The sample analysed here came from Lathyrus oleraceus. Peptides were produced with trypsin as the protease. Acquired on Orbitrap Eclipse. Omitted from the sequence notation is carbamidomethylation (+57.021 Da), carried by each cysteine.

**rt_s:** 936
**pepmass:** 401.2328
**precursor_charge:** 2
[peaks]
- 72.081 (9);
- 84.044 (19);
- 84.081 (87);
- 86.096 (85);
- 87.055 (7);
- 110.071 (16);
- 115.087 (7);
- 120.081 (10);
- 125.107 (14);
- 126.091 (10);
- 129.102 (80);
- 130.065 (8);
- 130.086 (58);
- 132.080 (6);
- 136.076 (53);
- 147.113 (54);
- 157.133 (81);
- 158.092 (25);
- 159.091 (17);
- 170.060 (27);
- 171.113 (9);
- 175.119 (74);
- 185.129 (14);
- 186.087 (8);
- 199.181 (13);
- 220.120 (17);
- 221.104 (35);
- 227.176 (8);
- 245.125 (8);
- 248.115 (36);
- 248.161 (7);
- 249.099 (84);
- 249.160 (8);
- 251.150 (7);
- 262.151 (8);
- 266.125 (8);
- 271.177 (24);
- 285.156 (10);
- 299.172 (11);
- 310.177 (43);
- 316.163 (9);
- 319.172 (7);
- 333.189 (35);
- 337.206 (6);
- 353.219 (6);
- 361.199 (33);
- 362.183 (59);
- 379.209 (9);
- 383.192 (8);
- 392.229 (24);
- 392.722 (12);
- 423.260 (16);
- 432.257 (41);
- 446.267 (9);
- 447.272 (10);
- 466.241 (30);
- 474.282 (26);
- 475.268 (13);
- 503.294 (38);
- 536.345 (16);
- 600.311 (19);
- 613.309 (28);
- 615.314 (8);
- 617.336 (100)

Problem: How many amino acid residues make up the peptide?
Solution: 8 residues in total.

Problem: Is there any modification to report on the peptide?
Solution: No, there is none to report.

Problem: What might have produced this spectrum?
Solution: {"ALNAVASR": "99%"}

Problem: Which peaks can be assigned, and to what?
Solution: 72.081 -> immonium V; 86.096 -> immonium L/I; 87.055 -> immonium N; 157.133 -> a2; 158.092 -> y1-17; 175.119 -> y1; 185.129 -> b2; 245.125 -> y2-17; 262.151 -> y2; 271.177 -> a3; 285.156 -> internal NAV; 299.172 -> b3; 316.163 -> y3-17; 333.189 -> y3; 392.229 -> precursor-18^2+; 392.722 -> precursor-17^2+; 432.257 -> y4; 503.294 -> y5; 600.311 -> y6-17; 617.336 -> y6

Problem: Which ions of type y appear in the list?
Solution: y1, y2, y3, y4, y5 and y6.

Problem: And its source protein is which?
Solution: Malate dehydrogenase [NADP], chloroplastic (P21528, Pisum sativum), residues 209 to 216 (not unique: other genes encoding it, 1).

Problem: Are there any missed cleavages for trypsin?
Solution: None present.

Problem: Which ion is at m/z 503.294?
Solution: m/z: 503.294 | Ion: y5 | Description: the last 5 residues (AVASR), charge 1+